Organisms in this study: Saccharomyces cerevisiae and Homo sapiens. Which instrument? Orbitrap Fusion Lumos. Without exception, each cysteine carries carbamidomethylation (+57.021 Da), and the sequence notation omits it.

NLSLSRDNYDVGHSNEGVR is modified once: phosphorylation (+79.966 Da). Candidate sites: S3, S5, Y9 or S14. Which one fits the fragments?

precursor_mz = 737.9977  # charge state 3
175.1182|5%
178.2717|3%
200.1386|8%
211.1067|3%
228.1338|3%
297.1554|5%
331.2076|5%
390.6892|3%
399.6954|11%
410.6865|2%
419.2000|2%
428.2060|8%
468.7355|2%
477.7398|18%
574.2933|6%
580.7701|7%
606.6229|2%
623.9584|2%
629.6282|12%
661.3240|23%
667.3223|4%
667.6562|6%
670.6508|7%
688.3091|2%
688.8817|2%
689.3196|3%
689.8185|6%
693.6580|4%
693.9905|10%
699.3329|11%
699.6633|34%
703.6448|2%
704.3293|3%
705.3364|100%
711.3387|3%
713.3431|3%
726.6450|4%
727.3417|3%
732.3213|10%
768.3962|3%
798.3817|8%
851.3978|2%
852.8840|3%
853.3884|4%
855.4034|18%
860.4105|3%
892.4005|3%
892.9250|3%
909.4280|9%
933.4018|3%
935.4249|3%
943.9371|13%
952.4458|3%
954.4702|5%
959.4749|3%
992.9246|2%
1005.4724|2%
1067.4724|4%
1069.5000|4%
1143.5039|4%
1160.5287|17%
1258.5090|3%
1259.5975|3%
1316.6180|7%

The site is S3: NLS(ph)LSRDNYDVGHSNEGVR. Ion evidence (y15++ at 852.8840 and y16++ at 909.4280) fits S3, not S5. Localization to S3 is in line with y15++ at 852.8840 and y16++ at 909.4280; localization to Y9 is not. S3 accounts for y9++ at 477.7398, y6 at 661.3240 and y8 at 855.4034, which S14 cannot do.

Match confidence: firm, 99%
Assignments:
175.1182  y1
200.1386  a2
211.1067  b2-NH3
228.1338  b2
297.1554  b3-H3PO4
331.2076  y3
390.6892  y7-H2O++
399.6954  y7++
419.2000  y8-H2O++
428.2060  y8++
468.7355  y9-H2O++
477.7398  y9++
574.2933  y5
580.7701  b10-H3PO4++
606.6229  y16+++
661.3240  y6
705.3364  prec-H3PO4+++
727.3417  b13-H3PO4++
732.3213  prec-NH3+++
768.3962  b7-H3PO4
798.3817  y7
852.8840  y15++
853.3884  y15++ M+1
855.4034  y8
892.4005  b16-H3PO4++
909.4280  y16++
943.9371  y17-H3PO4++
954.4702  y9
992.9246  y17++
1069.5000  y10
1160.5287  b10-H3PO4
1258.5090  b10
1259.5975  b11-H3PO4
1316.6180  b12-H3PO4